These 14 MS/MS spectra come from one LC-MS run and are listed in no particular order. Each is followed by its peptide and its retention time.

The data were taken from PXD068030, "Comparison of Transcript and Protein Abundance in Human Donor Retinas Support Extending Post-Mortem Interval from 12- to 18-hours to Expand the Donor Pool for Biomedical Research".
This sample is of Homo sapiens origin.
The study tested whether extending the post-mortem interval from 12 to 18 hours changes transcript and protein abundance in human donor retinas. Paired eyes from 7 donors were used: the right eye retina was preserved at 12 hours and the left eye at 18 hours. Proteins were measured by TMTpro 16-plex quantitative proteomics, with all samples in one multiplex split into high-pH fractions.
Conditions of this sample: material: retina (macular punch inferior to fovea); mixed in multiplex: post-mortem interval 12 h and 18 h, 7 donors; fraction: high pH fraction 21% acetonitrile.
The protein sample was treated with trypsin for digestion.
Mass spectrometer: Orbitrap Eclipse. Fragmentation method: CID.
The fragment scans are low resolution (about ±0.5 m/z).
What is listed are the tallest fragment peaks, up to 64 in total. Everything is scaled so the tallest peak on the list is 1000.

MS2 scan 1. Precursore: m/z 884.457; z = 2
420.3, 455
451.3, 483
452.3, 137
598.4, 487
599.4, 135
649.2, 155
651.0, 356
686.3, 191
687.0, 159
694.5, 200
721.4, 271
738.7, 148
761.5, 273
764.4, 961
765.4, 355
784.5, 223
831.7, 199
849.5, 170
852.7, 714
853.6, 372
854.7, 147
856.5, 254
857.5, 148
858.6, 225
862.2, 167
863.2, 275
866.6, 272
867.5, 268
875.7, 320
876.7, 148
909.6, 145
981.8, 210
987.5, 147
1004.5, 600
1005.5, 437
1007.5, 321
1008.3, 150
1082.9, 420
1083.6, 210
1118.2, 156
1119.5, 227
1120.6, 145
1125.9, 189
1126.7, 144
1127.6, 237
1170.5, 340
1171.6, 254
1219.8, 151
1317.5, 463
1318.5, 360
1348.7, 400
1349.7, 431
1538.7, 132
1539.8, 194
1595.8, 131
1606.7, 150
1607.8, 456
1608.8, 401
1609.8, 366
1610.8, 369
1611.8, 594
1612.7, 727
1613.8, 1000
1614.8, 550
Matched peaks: 451.3 y1 +K[+304.2071] | 598.4 y2 +F | 761.5 y3 +Y | 1004.5 y5 +EN | 1119.5 y6 +D | 1348.7 y8 +TQ | 420.3 b1 +[+304.2071]-D | 764.4 b4 +TQD | 1007.5 b6 +EN | 1170.5 b7 +Y | 1317.5 b8 +F | 987.5 y5-NH3 | 875.7 prec-H2O++ | 452.3 y1 M+1 | 599.4 y2 M+1 | 765.4 b4 M+1 | 1005.5 y5 M+1 | 1008.3 b6 M+1 | 1120.6 y6 M+1 | 1171.6 b7 M+1 | 1318.5 b8 M+1
Putative peptide: [+304.2071]-DTQDENYFK[+304.2071]
Conf.: almost certain
Eluted at 48.2 min

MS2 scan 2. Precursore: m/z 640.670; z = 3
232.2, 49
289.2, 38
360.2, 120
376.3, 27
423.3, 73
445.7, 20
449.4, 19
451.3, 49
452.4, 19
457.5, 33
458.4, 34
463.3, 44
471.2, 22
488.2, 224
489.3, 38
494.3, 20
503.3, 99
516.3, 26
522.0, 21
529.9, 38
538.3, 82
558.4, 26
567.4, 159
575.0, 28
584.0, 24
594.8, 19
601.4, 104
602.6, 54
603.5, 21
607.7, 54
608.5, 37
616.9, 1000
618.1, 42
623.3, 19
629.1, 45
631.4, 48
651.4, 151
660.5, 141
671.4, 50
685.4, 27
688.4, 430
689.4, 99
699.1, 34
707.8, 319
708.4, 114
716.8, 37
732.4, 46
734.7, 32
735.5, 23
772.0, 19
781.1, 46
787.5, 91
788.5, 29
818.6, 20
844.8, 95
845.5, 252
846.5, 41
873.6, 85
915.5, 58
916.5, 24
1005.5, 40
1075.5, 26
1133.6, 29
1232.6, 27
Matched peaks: 232.2 y2 +GR | 360.2 y3 +Q | 488.2 y4 +Q | 601.4 y5 +L | 688.4 y6 +S | 787.5 y7 +V | 915.5 y8 +Q | 458.4 y8++ | 1075.5 y9 +C[+57.0215] | 538.3 y9++ | 376.3 b1 +[+304.2071]-A | 463.3 b2 +S | 732.4 b5 +PDG | 845.5 b6 +L | 1005.5 b7 +C[+57.0215] | 503.3 b7++ | 1133.6 b8 +Q | 567.4 b8++ | 1232.6 b9 +V | 616.9 b9++ | 660.5 b10++ +S | 781.1 b12++ +LQ | 844.8 b13++ +Q | 873.6 b14++ +G | 471.2 y4-NH3 | 671.4 y6-NH3 | 651.4 b10-H2O++ | 707.8 b11-H2O++ | 489.3 y4 M+1 | 689.4 y6 M+1 | 788.5 y7 M+1 | 846.5 b6 M+1 | 916.5 y8 M+1
Putative peptide: [+304.2071]-ASPDGLC[+57.0215]QVSLQQGR
Conf.: almost certain
Eluted at 47.5 min

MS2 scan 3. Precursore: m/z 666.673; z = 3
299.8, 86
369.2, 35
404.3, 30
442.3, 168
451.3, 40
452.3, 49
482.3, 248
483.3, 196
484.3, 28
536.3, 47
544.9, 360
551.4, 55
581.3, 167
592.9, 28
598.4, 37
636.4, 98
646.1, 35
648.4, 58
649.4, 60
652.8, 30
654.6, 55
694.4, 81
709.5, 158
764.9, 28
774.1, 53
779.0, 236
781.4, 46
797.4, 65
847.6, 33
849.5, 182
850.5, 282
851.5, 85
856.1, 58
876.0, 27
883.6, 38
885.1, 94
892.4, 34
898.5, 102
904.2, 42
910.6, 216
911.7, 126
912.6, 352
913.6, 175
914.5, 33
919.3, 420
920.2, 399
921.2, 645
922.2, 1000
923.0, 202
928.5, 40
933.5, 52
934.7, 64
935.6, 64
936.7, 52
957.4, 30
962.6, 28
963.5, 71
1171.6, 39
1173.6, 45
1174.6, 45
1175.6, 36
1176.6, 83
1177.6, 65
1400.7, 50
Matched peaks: 442.3 y4 | 598.4 y5 +R | 299.8 y5++ | 544.9 y9++ | 652.8 y11++ +SE | 774.1 y13++ +EL | 452.3 b1 +[+304.2071]-F | 581.3 b2 +E | 694.4 b3 +L | 781.4 b4 +S | 910.6 b5 +E | 592.9 b7++ +NC[+57.0215] | 636.4 b8++ +S | 1400.7 b9 +E | 779.0 b10++ +R | 856.1 b12++ +PG | 912.6 b13++ +L | 892.4 b5-H2O | 709.5 y12++ or y6-H2O | 911.7 b5 M+1
Putative peptide: [+304.2071]-FELSENC[+57.0215]SERPGLR
Conf.: almost certain
Eluted at 47.0 min

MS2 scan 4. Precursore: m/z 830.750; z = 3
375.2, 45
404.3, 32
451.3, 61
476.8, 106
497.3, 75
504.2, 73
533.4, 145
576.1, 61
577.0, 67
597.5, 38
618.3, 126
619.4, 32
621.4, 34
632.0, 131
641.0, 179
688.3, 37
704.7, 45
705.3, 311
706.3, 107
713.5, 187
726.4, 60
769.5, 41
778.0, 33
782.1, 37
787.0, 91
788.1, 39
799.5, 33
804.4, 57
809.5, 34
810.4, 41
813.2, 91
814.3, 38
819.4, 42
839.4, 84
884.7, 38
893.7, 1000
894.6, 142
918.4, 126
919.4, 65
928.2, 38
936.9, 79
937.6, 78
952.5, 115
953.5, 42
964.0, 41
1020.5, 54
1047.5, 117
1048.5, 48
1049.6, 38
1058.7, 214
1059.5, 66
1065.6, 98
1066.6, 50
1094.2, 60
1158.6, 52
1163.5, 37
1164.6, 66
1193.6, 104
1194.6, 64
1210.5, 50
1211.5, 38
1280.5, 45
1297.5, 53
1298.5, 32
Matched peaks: 375.2 y3 +AER | 504.2 y4 +E | 618.3 y5 +N | 705.3 y6 +S | 804.4 y7 +V | 918.4 y8 +N | 1047.5 y9 +E | 1210.5 y10 +Y | 1297.5 y11 +S | 726.4 b3 +[+304.2071]-EYE | 839.4 b4 +I | 952.5 b5 +L | 476.8 b5++ | 1065.6 b6 +L | 533.4 b6++ | 1193.6 b7 +Q | 787.0 b10++ +SYE | 893.7 b12++ +NV | 1058.7 b15++ +SNE | 1094.2 b16++ +A | 1158.6 b17++ +E | 688.3 y6-NH3 | 641.0 b8++ or y11-NH3++ | 713.5 y12++ or b9-H2O++ | 619.4 y5 M+1 | 706.3 y6 M+1 | 919.4 y8 M+1 | 953.5 b5 M+1 | 1048.5 y9 M+1 | 1066.6 b6 M+1 | 1194.6 b7 M+1 | 1211.5 y10 M+1 | 1298.5 y11 M+1
Putative peptide: [+304.2071]-EYEILLQSYENVSNEAER
Conf.: almost certain
Eluted at 86.7 min

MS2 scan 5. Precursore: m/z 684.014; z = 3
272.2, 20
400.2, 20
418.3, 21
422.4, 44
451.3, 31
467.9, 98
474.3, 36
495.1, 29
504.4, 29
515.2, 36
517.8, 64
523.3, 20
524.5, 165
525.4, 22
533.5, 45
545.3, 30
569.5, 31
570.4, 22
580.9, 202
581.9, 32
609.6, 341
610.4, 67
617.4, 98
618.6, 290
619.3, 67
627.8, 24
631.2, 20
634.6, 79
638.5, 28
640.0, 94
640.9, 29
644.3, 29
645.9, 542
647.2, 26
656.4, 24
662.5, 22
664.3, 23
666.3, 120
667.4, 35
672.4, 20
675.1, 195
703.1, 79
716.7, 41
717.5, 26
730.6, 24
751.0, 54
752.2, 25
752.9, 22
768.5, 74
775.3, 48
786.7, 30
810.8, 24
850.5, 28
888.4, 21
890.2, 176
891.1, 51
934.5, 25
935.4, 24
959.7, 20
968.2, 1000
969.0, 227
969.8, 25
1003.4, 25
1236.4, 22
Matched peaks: 645.9 y5 | 775.3 y6 +E | 890.2 y7 +D | 1003.4 y8 +I | 675.1 b4 | 934.5 b6 +C[+57.0215]V | 467.9 b6++ | 524.5 b7++ +L | 580.9 b8++ +I | 968.2 b14++ | 891.1 y7 M+1
Putative peptide: [+304.2071]-DAALC[+57.0215]VLIDEMNERP
Conf.: almost certain
Eluted at 91.9 min

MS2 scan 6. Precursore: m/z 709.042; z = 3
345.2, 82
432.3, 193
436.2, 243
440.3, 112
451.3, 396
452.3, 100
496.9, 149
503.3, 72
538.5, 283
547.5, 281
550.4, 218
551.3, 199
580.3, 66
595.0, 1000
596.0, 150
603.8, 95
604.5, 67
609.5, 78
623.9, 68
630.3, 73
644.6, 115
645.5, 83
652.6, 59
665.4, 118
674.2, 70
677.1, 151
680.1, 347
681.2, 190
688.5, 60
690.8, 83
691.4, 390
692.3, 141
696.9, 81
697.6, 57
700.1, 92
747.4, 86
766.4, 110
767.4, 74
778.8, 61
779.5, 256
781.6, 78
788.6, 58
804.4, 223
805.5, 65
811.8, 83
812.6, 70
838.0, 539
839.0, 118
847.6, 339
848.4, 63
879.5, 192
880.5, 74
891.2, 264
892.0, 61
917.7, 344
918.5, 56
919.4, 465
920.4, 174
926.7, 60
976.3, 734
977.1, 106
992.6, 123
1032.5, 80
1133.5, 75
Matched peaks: 345.2 y3 +AVR | 432.3 y4 +S | 503.3 y5 +A | 747.4 y7 +DE | 804.4 y8 +G | 919.4 y9 +D | 1032.5 y10 +I | 1133.5 y11 +T | 623.9 y12++ +L | 680.1 y13++ +I | 766.4 b4 | 879.5 b5 +I | 992.6 b6 +L | 603.8 b8++ +TI | 811.8 b12++ | 847.6 b13++ +A | 891.2 b14++ +S | 926.7 b15++ +A | 976.3 b16++ +V | 451.3 y9-H2O++ | 595.0 b8-H2O++ | 652.6 b9-H2O++ | 917.7 b15-H2O++ | 805.5 y8 M+1 | 880.5 b5 M+1 | 920.4 y9 M+1
Putative peptide: [+304.2071]-ENFAILTIDGDEASAVR
Conf.: almost certain
Eluted at 76.6 min

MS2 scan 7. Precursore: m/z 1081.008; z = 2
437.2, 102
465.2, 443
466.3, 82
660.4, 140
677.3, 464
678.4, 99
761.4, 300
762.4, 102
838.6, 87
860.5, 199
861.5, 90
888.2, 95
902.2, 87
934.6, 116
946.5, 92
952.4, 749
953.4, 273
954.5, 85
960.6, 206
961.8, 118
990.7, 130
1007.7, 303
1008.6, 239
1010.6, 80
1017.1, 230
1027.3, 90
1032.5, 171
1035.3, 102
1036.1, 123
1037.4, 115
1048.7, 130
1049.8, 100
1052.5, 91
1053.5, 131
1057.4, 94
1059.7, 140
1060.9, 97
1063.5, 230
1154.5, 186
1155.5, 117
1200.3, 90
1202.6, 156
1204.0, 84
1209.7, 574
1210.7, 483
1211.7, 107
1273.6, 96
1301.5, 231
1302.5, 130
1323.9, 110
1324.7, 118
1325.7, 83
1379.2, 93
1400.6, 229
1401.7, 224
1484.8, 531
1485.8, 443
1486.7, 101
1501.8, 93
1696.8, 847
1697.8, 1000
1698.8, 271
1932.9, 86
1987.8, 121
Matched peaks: 660.4 y6 | 761.4 y7 +T | 860.5 y8 +V | 1007.7 y9 +F | 1209.7 y11 +MA | 1324.7 y12 +D | 1484.8 y13 +C[+57.0215] | 1696.8 y15 +PD | 465.2 b1 +[+304.2071]-C[+57.0215] | 677.3 b3 +PD | 952.4 b5 +C[+57.0215]D | 1154.5 b7 +MA | 1301.5 b8 +F | 1400.6 b9 +V | 437.2 a1 | 466.3 b1 M+1 | 678.4 b3 M+1 | 762.4 y7 M+1 | 861.5 y8 M+1 | 953.4 b5 M+1 | 1008.6 y9 M+1 | 1155.5 b7 M+1 | 1210.7 y11 M+1 | 1302.5 b8 M+1 | 1325.7 y12 M+1 | 1401.7 b9 M+1 | 1485.8 y13 M+1 | 1697.8 y15 M+1
Putative peptide: [+304.2071]-C[+57.0215]PDC[+57.0215]DMAFVTSGELVR
Conf.: almost certain
Eluted at 69.6 min

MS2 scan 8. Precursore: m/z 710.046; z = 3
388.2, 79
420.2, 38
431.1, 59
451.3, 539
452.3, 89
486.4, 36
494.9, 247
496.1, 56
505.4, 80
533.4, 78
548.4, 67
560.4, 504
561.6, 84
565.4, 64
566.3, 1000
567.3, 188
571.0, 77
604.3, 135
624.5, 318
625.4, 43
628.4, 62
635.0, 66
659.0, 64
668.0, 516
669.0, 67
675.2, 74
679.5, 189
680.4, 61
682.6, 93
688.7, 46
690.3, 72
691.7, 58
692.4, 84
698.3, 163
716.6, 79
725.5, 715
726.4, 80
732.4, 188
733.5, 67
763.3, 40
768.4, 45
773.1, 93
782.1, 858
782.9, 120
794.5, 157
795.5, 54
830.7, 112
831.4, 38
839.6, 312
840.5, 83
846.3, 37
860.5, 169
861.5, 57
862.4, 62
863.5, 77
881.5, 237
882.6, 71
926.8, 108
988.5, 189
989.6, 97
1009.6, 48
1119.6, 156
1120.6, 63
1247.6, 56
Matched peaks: 451.3 y1 +K[+304.2071] | 566.3 y2 +D | 679.5 y3 +L | 794.5 y4 +D | 881.5 y5 +S | 1009.6 y6 +Q | 571.0 y7++ +M | 635.0 y8++ +Q | 420.2 b1 +[+304.2071]-D | 533.4 b2 +L | 604.3 b3 +A | 732.4 b4 +Q | 860.5 b5 +Q | 988.5 b6 +Q | 494.9 b6++ | 1119.6 b7 +M | 560.4 b7++ | 1247.6 b8 +Q | 624.5 b8++ | 668.0 b9++ +S | 725.5 b10++ +D | 782.1 b11++ +L | 839.6 b12++ +D | 548.4 y2-H2O | 863.5 y5-H2O | 773.1 b11-H2O++ | 505.4 y6++ or a2 | 452.3 y1 M+1 | 567.3 y2 M+1 | 680.4 y3 M+1 | 733.5 b4 M+1 | 795.5 y4 M+1 | 861.5 b5 M+1 | 882.6 y5 M+1 | 989.6 b6 M+1 | 1120.6 b7 M+1
Putative peptide: [+304.2071]-DLAQQQMQSDLDK[+304.2071]
Conf.: almost certain
Eluted at 53.6 min

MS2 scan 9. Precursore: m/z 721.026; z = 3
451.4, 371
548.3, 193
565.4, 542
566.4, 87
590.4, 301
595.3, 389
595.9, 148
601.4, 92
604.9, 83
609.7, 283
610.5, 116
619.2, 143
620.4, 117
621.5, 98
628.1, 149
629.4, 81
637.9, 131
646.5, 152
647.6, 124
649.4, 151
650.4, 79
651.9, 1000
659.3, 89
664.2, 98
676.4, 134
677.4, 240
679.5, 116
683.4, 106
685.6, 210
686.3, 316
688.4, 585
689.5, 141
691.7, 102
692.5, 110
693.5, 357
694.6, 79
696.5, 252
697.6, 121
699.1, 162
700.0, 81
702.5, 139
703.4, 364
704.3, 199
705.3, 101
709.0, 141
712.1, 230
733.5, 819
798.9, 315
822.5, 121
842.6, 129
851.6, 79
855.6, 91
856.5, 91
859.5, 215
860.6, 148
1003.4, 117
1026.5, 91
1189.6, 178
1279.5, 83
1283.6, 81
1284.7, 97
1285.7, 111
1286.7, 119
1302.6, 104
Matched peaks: 451.4 y1 +K[+304.2071] | 565.4 y2 +N | 696.5 y3 +M | 859.5 y4 +Y | 1026.5 b7 | 1189.6 b8 +Y | 595.3 b8++ | 1302.6 b9 +I | 651.9 b9++ | 733.5 b10++ +Y | 679.5 y3-NH3 | 688.4 y8-H2O++ | 548.3 b3-H2O or y2-NH3 | 860.6 y4 M+1
Putative peptide: [+304.2071]-SSSSDEEYIYMNK[+304.2071]
Conf.: almost certain
Eluted at 55.6 min

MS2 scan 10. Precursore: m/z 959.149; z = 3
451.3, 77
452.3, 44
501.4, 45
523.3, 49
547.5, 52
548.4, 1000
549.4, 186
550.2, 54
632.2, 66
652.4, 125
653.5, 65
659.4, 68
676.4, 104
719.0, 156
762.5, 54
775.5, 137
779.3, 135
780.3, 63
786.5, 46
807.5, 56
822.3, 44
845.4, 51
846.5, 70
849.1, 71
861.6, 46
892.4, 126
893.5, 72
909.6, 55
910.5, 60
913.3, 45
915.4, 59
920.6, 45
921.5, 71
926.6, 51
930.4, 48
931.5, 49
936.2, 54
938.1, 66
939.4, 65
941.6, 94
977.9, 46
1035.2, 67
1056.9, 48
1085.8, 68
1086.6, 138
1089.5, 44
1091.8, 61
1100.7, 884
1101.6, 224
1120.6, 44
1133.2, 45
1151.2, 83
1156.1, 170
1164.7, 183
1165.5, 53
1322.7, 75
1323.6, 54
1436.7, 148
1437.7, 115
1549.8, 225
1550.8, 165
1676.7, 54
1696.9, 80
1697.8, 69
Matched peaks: 451.3 y1 +K[+304.2071] | 548.4 y2 +P | 676.4 y3 +Q | 807.5 y4 +M | 921.5 y5 +N | 523.3 b2 +[+304.2071]-FA | 652.4 b3 +E | 1323.6 b9 | 1436.7 b10 +I | 719.0 b10++ | 1549.8 b11 +I | 775.5 b11++ | 1696.9 b12 +F | 849.1 b12++ | 977.9 b14++ +EE | 1100.7 b16++ +NM | 1164.7 b17++ +Q | 659.4 y3-NH3 | 549.4 y2 M+1 | 1437.7 b10 M+1 | 1550.8 b11 M+1 | 1697.8 b12 M+1
Putative peptide: [+304.2071]-FAEPDSEENIIFEENMQPK[+304.2071]
Conf.: almost certain
Eluted at 79.5 min

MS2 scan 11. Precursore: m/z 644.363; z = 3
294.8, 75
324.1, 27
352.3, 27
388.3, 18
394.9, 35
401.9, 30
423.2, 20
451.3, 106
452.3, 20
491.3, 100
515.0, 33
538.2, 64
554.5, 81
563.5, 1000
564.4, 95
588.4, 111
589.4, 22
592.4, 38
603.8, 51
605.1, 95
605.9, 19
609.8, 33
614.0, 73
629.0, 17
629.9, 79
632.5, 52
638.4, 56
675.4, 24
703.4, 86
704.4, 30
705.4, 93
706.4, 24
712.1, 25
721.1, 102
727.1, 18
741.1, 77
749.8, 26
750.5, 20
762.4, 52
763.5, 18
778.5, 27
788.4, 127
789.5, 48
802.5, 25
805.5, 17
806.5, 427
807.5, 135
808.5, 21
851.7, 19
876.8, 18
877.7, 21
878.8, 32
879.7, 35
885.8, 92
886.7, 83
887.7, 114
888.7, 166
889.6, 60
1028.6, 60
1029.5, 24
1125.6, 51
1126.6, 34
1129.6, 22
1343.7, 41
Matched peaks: 451.3 y1 +K[+304.2071] | 588.4 y2 +H | 294.8 y2++ | 703.4 y3 +D | 352.3 y3++ | 802.5 y4 +V | 401.9 y4++ | 1028.6 y6 +PE | 515.0 y6++ | 1125.6 y7 +P | 563.5 y7++ | 614.0 y8++ +T | 721.1 y10++ +TL | 491.3 b2 +[+304.2071]-AD | 592.4 b3 +T | 705.4 b4 +L | 806.5 b5 +T | 1129.6 b8 +PPE | 1343.7 b10 +VD | 741.1 b11++ +H | 554.5 y7-H2O++ | 788.4 b5-H2O | 589.4 y2 M+1 | 704.4 y3 M+1 | 706.4 b4 M+1 | 789.5 b5-H2O M+1 | 807.5 b5 M+1 | 1029.5 y6 M+1 | 1126.6 y7 M+1
Putative peptide: [+304.2071]-ADTLTPPEVDHK[+304.2071]
Conf.: almost certain
Eluted at 44.7 min

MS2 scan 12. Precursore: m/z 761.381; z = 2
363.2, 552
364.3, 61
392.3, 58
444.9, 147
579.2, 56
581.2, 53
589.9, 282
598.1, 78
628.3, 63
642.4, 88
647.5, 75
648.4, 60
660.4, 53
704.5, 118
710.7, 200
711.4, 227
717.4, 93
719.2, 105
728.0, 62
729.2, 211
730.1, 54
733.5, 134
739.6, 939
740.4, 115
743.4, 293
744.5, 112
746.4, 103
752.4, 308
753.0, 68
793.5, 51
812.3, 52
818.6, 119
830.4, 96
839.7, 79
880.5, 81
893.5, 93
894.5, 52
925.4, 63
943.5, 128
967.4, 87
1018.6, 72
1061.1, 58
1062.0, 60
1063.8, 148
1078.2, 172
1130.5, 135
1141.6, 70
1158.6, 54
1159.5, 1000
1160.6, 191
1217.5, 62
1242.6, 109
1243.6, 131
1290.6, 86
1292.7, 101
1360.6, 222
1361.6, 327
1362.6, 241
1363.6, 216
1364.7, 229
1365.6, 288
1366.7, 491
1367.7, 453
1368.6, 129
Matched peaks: 363.2 y3 +MGR | 579.2 y5 +TD | 793.5 y7 +TL | 880.5 y8 +S | 967.4 y9 +S | 1130.5 y10 +Y | 392.3 b1 +[+304.2071]-S | 642.4 b3 +YS | 729.2 b4 +S | 830.4 b5 +T | 943.5 b6 +L | 1159.5 b8 +TD | 1290.6 b9 +M | 711.4 b4-H2O | 812.3 b5-H2O | 925.4 b6-H2O | 1141.6 b8-H2O | 752.4 prec-H2O++ | 730.1 b4 M+1 | 1160.6 b8 M+1
Putative peptide: [+304.2071]-SYSSTLTDMGR
Conf.: almost certain
Eluted at 46.2 min

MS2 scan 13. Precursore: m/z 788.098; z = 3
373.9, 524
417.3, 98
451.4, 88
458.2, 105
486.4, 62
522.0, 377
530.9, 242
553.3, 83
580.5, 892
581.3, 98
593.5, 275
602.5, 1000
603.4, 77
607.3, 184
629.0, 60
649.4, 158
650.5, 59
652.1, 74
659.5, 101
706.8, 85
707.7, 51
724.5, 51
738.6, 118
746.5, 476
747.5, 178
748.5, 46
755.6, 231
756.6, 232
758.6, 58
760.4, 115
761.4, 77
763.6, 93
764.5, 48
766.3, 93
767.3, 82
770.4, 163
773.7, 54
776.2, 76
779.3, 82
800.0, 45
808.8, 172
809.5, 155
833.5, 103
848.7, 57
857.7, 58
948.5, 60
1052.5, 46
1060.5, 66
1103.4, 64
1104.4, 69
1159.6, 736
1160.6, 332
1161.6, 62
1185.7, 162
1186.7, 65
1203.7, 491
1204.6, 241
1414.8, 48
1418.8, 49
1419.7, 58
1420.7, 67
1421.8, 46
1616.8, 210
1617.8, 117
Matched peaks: 451.4 y1 +K[+304.2071] | 649.4 y3 +PT | 746.5 y4 +P | 373.9 y4++ | 833.5 y5 +S | 417.3 y5++ | 948.5 y6 +D | 1203.7 y9 +PAS | 602.5 y9++ | 652.1 y10++ +V | 607.3 b3 +[+304.2071]-SSQ | 1060.5 b8 | 530.9 b8++ | 1159.6 b9 +V | 580.5 b9++ | 629.0 b10++ +P | 1414.8 b12 +AS | 1616.8 b14 +DS | 808.8 b14++ | 1185.7 y9-H2O | 593.5 y9-H2O++ | 756.6 b13-H2O++ | 800.0 b14-H2O++ | 650.5 y3 M+1 | 747.5 y4 M+1 | 1160.6 b9 M+1 | 1204.6 y9 M+1 | 1617.8 b14 M+1
Putative peptide: [+304.2071]-SSQPSPTAVPASDSPPTK[+304.2071]
Conf.: almost certain
Eluted at 40.8 min

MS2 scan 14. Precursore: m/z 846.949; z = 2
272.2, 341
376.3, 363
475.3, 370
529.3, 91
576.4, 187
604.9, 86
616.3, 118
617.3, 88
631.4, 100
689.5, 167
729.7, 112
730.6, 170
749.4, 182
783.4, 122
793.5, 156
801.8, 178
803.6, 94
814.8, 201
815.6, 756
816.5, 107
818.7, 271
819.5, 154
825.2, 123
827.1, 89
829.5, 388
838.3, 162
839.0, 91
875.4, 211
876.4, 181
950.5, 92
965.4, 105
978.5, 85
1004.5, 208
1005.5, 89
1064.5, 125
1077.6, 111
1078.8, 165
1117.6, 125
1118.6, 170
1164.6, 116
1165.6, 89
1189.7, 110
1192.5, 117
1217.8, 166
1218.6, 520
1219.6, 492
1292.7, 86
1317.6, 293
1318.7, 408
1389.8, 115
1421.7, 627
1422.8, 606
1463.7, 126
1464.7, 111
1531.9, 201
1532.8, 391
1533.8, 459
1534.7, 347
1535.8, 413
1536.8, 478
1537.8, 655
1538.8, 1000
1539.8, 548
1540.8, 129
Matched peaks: 272.2 y2 +PR | 529.3 y5 +AGE | 616.3 y6 +S | 875.4 y8 +C[+57.0215]V | 1004.5 y9 +E | 1117.6 y10 +L | 1218.6 y11 +T | 1317.6 y12 +V | 376.3 b1 +[+304.2071]-A | 475.3 b2 +V | 576.4 b3 +T | 689.5 b4 +L | 818.7 b5 +E | 978.5 b6 +C[+57.0215] | 1077.6 b7 +V | 1164.6 b8 +S | 1292.7 b10 +AG | 1421.7 b11 +E | 838.3 prec-H2O++ | 819.5 b5 M+1 | 1005.5 y9 M+1 | 1165.6 b8 M+1 | 1219.6 y11 M+1 | 1422.8 b11 M+1
Putative peptide: [+304.2071]-AVTLEC[+57.0215]VSAGEPR
Conf.: almost certain
Eluted at 49.3 min